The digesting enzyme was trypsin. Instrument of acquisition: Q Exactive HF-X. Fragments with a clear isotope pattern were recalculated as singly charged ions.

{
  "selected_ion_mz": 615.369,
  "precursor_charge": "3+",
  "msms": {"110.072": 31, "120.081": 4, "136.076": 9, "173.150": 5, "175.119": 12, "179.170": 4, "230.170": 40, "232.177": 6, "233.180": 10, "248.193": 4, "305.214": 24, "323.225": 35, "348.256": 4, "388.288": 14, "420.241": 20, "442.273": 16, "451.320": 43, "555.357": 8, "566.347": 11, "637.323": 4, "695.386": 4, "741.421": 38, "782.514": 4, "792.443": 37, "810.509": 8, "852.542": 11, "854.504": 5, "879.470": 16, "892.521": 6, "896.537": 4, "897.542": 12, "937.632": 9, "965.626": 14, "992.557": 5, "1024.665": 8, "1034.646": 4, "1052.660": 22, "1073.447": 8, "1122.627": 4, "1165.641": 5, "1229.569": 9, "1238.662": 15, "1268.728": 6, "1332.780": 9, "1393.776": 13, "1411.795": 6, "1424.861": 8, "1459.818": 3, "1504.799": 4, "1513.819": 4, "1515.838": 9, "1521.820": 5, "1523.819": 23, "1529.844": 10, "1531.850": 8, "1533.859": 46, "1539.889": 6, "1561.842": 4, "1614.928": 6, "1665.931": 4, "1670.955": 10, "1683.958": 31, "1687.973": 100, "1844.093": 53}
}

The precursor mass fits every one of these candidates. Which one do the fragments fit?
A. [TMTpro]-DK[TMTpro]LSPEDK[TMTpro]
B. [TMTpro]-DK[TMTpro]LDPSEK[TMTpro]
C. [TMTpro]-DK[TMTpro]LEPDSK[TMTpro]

The peptide is [TMTpro]-DK[TMTpro]LSPEDK[TMTpro] (A). Totals of matched b and y ions: 12 for A, 8 for B and 8 for C.

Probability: 0.99
Peak labels:
1844.093  precursor
451.320  y1
792.443  y4
305.214  cleaved tag
1052.660  b4
420.241  b1
879.470  y5
965.626  b3
1393.776  b7
852.542  b2
566.347  y2
937.632  a3
1424.861  y7
1024.665  a4
992.557  y6
1034.646  b4-18
695.386  y3